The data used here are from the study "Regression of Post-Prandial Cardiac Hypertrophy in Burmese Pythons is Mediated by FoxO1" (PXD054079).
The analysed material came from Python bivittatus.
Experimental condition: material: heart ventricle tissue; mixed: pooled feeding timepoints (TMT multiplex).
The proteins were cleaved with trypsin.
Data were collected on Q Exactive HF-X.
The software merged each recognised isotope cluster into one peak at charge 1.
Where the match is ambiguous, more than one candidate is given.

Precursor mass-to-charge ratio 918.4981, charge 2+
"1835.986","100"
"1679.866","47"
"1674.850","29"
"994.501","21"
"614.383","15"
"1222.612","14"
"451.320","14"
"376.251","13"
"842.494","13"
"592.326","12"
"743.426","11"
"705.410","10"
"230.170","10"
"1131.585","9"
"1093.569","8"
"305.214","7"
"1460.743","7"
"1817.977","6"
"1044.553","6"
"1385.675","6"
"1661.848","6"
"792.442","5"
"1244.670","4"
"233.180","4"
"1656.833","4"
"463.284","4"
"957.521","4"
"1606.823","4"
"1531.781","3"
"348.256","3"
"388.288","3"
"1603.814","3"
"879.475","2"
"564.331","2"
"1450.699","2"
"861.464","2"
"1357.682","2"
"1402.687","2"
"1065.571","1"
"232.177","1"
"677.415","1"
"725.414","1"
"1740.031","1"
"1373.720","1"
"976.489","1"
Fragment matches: [(451.320, "y1"), (614.383, "y2"), (743.426, "y3"), (842.494, "y4"), (957.521, "y5"), (1044.553, "y6"), (1131.585, "y7"), (1244.670, "y8"), (1373.720, "y9"), (1460.743, "y10"), (376.251, "b1"), (463.284, "b2"), (592.326, "b3"), (705.410, "b4"), (792.442, "b5"), (879.475, "b6"), (994.501, "b7"), (1093.569, "b8"), (1222.612, "b9"), (1385.675, "b10"), (725.414, "y3-H2O"), (861.464, "b6-H2O"), (976.489, "b7-H2O"), (348.256, "a1"), (564.331, "a3"), (677.415, "a4"), (1065.571, "a8"), (1357.682, "a10"), (1835.986, "precursor"), (305.214, "whole tag")]
Peptide candidates:
1. [+304.2071]-ASELSSDVEYK[+304.2071], 0.99
Mods: a TMTpro tag on the N-terminus and a TMTpro tag on K11
Elemental formula: C68[13C]14H132N14[15N]4O28
Share of listed intensity explained: 71%
Backbone bonds with an ion: 10 of 10
Source protein: Nebulin-related-anchoring protein-like (LOC103055167, A0A9F2RCD1)
Location: 184-194
Order not shown by the fragments: none